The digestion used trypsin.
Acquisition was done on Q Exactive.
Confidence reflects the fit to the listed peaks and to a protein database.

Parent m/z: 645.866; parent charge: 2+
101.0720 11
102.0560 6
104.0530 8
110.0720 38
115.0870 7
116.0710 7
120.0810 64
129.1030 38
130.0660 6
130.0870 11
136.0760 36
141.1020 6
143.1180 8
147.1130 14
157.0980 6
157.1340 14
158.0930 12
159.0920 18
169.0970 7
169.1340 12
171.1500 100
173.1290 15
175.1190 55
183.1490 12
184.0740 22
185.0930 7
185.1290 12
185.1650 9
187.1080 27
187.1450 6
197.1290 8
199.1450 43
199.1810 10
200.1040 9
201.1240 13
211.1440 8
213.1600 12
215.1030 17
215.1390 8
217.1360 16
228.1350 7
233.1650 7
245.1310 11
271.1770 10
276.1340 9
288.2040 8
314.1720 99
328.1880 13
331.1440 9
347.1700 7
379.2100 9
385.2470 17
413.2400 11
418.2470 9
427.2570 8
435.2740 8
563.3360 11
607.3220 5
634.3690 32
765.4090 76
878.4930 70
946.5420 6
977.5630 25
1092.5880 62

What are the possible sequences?
VVDVIMAQFLR (prob. 99%)

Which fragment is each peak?
171.1500 a2, 314.1720 b3, 765.4090 y6, 878.4930 y7, 120.0810 immonium F, 1092.5880 y9, 175.1190 y1, 199.1450 b2, 634.3690 y5, 187.1080 internal VD-CO, 977.5630 y8, 215.1030 internal VD, 385.2470 a4, 217.1360 internal IM-CO, 328.1880 internal DVI, 158.0930 y1-NH3, 213.1600 internal VI, 245.1310 internal IM, 413.2400 b4, 101.0720 immonium Q, 563.3360 y4, 271.1770 y2-NH3, 276.1340 internal QF, 331.1440 internal MAQ, 185.1650 internal VI-CO, 418.2470 y3-NH3, 200.1040 internal AQ, 435.2740 y3, 104.0530 immonium M, 288.2040 y2, 427.2570 internal VDVI, 347.1700 internal AQF

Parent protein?
Spo76 protein (NCU00424, Q7RVP8), residues 216 to 226.

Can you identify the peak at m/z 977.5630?
m/z 977.5630 is assigned as y8, that is, the last 8 residues (VIMAQFLR), charge 1+.